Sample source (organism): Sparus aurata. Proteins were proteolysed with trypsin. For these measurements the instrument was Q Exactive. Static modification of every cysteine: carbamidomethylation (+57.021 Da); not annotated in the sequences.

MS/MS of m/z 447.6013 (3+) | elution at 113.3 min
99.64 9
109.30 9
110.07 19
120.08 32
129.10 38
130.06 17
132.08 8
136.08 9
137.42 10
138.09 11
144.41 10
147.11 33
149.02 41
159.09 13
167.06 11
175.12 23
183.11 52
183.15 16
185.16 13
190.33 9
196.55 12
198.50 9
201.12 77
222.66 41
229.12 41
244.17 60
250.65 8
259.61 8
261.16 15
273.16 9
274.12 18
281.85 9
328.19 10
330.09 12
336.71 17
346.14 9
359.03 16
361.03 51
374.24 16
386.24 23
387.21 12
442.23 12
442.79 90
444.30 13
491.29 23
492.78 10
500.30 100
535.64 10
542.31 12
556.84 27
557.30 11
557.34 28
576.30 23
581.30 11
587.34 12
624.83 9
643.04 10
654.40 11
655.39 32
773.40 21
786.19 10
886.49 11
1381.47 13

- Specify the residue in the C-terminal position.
  R, arginine.

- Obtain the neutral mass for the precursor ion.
  Result 1339.782 Da; calc: (m/z − 1.00728) × 3.

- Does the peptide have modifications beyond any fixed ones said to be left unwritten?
  No reportable modification.

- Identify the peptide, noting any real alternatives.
  EVIDLVLDRIR 0.99

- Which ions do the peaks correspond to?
  175.12 y1, 201.12 a2, 222.66 y3^2+, 229.12 b2, 328.19 internal VID, 336.71 y5^2+, 386.24 y6^2+, 442.79 y7^2+, 444.30 y3, 491.29 y8-H2O^2+, 500.30 y8^2+, 542.31 y4-NH3, 556.84 y9^2+, 557.34 y9^2+ iso1, 654.40 y5-H2O, 655.39 y5-NH3

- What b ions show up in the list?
  b2.